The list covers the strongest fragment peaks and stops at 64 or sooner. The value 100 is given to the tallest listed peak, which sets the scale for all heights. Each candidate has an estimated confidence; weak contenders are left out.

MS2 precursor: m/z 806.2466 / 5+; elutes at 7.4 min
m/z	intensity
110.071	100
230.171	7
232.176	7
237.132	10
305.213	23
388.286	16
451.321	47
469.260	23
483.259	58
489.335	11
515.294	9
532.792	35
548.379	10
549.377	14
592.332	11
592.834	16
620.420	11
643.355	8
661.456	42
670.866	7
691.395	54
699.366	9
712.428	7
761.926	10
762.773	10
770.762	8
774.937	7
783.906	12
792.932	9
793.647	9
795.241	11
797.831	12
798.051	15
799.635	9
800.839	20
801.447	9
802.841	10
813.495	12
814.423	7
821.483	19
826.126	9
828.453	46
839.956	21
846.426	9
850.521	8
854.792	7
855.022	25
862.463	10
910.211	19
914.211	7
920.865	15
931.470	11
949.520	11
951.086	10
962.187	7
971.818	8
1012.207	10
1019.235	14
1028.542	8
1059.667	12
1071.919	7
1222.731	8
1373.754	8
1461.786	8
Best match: (tmtpro)-ALSDHHVYLEGTLLK(tmtpro)PNM(ox)VTPGHAC(cam)PIK(tmtpro)
Assignment confidence: 0.90
Modifications: a TMTpro tag on the N-terminus, a TMTpro tag on K15, oxidation on M18, carbamidomethylation on C25 and a TMTpro tag on K28; Molecular formula: C162[13C]21H295N41[15N]6O49S2; Calculated mass: 4026.2005 Da; Explained intensity: 50%; Backbone bonds with an ion: 13 of 27; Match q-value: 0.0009; Protein match: Fructose-bisphosphate aldolase C (ALDOC, P09972); Position in protein: 216-243; Organism: Homo sapiens; Neutral mass: 4026.197 Da; Residues whose order the peaks leave open: A1-L2, S3-D4, Y8-L9, E10-T12, L13-K15, P16-T20, P21-G22, H23-A24, P26-I27
Peak annotations: Imm-H at 110.071 | HV internal at 237.132 | intact tag at 305.213 | y1+ at 451.321 | b6++ at 483.259 | b2+ at 489.335 | y6++ at 515.294 | b7++ at 532.792 | y8++ at 592.332 | y8++ 13C at 592.834 | y3+ at 661.456 | b9++ at 670.866 | b4+ at 691.395 | b15+++ at 762.773 | parent-NH3^5 at 802.841 | b12++ at 814.423 | y4+ at 821.483 | b5+ at 828.453

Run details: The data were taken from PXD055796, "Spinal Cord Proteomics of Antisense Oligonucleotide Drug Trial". Derived from Homo sapiens. Conditions of this sample: run type: fraction series; material: spinal cord tissue; extract: high-pH reversed-phase peptide fraction; fraction: 25. The proteins were cleaved with trypsin. The spectra come from Orbitrap Astral, and fragmentation was by HCD.